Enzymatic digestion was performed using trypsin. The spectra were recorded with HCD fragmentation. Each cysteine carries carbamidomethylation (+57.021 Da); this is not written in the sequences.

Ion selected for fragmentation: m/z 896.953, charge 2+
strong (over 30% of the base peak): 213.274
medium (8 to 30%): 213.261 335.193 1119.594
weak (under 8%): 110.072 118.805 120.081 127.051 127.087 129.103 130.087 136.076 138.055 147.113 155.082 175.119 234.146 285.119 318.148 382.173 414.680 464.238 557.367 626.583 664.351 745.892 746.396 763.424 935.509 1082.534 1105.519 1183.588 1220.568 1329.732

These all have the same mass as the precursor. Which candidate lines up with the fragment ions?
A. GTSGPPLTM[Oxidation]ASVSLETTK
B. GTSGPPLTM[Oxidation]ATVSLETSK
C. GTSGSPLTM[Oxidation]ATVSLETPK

Which one? B, GTSGPPLTM[Oxidation]ATVSLETSK. Series b and y, matched ions: 5 for A, 10 for B and 2 for C.

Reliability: confident, 99%
Fragment ions:
129.10 → y1-H2O
130.09 → y1-NH3
147.11 → y1
234.15 → y2
285.12 → b4-H2O
335.19 → y3
382.17 → b5-H2O
464.24 → y4
664.35 → y6
745.89 → y14++
746.40 → y7-NH3
763.42 → y7
935.51 → y9
1082.53 → y10
1119.59 → y11-CH4SO
1183.59 → y11
1329.73 → y13-CH4SO